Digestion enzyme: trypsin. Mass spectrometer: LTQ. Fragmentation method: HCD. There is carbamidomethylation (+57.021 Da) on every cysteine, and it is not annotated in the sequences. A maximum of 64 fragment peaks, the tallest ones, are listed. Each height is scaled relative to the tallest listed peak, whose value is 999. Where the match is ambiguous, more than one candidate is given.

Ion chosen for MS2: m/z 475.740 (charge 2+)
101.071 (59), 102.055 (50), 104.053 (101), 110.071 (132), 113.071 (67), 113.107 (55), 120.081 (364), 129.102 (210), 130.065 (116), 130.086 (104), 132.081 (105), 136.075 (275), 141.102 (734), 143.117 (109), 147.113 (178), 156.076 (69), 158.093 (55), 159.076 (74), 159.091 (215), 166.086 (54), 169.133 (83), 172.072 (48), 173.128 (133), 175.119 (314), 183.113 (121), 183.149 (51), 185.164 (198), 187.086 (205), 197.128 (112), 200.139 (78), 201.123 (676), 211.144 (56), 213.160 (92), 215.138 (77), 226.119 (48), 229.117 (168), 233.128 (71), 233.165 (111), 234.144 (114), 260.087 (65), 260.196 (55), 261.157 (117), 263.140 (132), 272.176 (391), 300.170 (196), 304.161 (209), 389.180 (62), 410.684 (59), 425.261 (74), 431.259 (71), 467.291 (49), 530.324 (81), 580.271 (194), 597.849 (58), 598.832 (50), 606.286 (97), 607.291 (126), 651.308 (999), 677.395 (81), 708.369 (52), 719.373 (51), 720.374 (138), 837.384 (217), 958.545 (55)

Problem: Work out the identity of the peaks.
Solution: y1 +R 175.12 | y2 +E 304.16 | y4 +FE 580.27 | y5 +A 651.31 | y6 +W 837.38 | b2 +LW 300.17 | y1-NH3 158.09 | y6-NH3++ 410.68 | a2 272.18 | imm. E 102.06 | imm. F 120.08 | imm. W 159.09

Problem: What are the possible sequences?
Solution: LWAFEER - very strong

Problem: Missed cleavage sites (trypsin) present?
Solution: Zero.

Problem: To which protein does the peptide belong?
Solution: NADH dehydrogenase [ubiquinone] iron-sulfur protein 2 (NAD7, P93306), residues 132 to 138; the same sequence is also encoded elsewhere (other genes: 2).

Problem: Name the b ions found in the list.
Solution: b2.